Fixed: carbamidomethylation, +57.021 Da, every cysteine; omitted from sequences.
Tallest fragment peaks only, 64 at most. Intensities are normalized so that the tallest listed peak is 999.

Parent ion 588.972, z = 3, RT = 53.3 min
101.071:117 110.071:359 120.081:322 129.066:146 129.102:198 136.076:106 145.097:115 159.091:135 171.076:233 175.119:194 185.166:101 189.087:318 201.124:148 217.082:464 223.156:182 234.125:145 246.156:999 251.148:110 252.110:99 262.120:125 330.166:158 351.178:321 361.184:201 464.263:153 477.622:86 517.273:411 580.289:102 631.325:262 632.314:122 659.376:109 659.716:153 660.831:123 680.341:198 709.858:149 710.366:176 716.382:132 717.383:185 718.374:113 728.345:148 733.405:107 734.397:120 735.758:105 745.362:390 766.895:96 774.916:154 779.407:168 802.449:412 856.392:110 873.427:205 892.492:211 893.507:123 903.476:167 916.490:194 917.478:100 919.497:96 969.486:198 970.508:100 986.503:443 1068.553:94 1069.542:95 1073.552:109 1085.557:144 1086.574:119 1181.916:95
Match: TDIVNHVLQNNGVDAR
Certainty: 99%
Mods: none
Elemental formula: C73H121N25O26
Calculated mass: 1763.8915 Da
Bond coverage: 11 of 15
Source protein: Uncharacterized protein (TGME49_239800, S8F4N2)
Position in protein: 41-56
Order taken from the database: T1-D2, V4-H6, G12-V13
Peak assignments: 246.156 -> y2, 217.082 -> b2, 986.503 -> y9, 517.273 -> y5, 745.362 -> y7, 110.071 -> imm H, 351.178 -> VNH internal, 189.087 -> a2, 631.325 -> y6, 892.492 -> b8, 873.427 -> y8, 361.184 -> y3, 969.486 -> y9-NH3, 680.341 -> b6, 175.119 -> y1, 710.366 -> y13-NH3 2+ isotope, 779.407 -> b7, 330.166 -> b3, 774.916 -> y14 2+, 464.263 -> IVNH internal, 709.858 -> y13-NH3 2+, 101.071 -> imm Q, 718.374 -> y13 2+, 856.392 -> y8-NH3, 252.110 -> NH internal, 1068.553 -> y10-NH3

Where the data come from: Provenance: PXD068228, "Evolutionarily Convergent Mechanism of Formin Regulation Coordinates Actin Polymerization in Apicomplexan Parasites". Source organism: Toxoplasma gondii ME49. Recorded for this sample: strain: ME49; extract: in-gel tryptic digest. Enzyme: trypsin. Instrument of acquisition: Orbitrap Eclipse.